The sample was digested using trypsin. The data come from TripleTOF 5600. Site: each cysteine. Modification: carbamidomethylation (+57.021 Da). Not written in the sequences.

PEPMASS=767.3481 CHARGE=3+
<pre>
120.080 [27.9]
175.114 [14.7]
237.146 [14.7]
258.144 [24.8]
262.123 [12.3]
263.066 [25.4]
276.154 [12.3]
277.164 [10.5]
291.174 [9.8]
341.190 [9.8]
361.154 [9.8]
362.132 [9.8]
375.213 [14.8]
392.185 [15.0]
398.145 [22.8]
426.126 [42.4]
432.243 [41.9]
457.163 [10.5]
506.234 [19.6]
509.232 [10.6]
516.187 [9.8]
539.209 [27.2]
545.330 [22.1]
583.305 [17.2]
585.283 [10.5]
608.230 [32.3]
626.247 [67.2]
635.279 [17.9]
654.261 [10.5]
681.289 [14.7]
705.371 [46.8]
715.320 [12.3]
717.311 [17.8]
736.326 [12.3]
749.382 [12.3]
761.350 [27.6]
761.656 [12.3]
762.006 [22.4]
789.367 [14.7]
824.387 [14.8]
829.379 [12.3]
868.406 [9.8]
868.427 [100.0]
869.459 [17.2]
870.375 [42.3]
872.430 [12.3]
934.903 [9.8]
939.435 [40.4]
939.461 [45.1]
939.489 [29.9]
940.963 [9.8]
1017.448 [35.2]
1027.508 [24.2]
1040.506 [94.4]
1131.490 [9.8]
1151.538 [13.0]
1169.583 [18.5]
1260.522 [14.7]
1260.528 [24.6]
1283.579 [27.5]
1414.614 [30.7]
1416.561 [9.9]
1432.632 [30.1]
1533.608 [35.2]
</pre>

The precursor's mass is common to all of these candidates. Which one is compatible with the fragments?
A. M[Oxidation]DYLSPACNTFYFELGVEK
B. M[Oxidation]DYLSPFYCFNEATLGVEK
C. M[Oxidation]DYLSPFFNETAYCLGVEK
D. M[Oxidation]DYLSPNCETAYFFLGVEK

Choose C, M[Oxidation]DYLSPFFNETAYCLGVEK.

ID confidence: 0.99
Matched peaks:
868.43  y7
1040.51  y9
626.25  b5
705.37  y6
939.46  y8
426.13  b3
870.38  b7
432.24  y4
1017.45  b8
608.23  b5-H2O
1414.61  b12-H2O
1432.63  b12
120.08  immonium F
761.35  p-H2O+++
1283.58  y11
539.21  b4
263.07  b2
258.14  y2-H2O
398.15  a3
545.33  y5
635.28  PFFNE internal
789.37  y13++
1260.52  b10
1151.54  y10-H2O
829.38  y14-NH3++
276.15  y2
736.33  PFFNET internal
761.66  p-NH3+++
585.28  y10++
362.13  b3-CH4SO
1131.49  b9